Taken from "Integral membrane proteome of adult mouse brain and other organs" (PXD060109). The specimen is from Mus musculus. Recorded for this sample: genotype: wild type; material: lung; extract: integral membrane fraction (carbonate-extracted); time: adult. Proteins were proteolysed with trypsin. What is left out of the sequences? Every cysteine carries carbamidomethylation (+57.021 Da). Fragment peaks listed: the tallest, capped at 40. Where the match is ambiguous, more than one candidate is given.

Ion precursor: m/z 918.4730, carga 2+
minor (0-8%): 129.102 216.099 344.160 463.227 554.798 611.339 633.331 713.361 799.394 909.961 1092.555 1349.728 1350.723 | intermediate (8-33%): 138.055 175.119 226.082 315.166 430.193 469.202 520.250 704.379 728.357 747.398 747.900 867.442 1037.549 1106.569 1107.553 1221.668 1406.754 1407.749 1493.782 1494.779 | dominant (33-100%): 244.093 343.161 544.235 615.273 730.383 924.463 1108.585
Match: [Formyl]-TNVSGGAIALGHPLGGSGSR
Confidence in the match: probable, 90%
Competing matches: nothing close
Modified residues: formylation on the N-terminus
Precursor mass error: +1.6 ppm
Cleavages seen: 15 of 19
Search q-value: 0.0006
From protein: 3-ketoacyl-CoA thiolase, mitochondrial (Acaa2, Q8BWT1)
Location: 341-360
Species: Mus musculus
Peak identities:
| m/z | ion |
|---|---|
| 175.12 | y1 |
| 463.23 | y5 |
| 520.25 | y6 |
| 633.33 | y7 |
| 730.38 | y8 |
| 867.44 | y9 |
| 924.46 | y10 |
| 1037.55 | y11 |
| 1108.59 | y12 |
| 554.80 | y12²⁺ |
| 1221.67 | y13 |
| 611.34 | y13²⁺ |
| 1349.73 | y15 |
| 1406.75 | y16 |
| 1493.78 | y17 |
| 747.40 | y17²⁺ |
| 244.09 | b2 |
| 343.16 | b3 |
| 430.19 | b4 |
| 544.24 | b6 |
| 615.27 | b7 |
| 728.36 | b8 |
| 799.39 | b9 |
| 1106.57 | b12 |
| 713.36 | y8-NH3 |
| 226.08 | b2-H2O |
| 469.20 | b5-H2O |
| 216.10 | a2 |
| 315.17 | a3 |
| 909.96 | precursor-NH3²⁺ |
| 747.90 | y17²⁺ 13C |
| 1350.72 | y15 13C |
| 1407.75 | y16 13C |
| 1494.78 | y17 13C |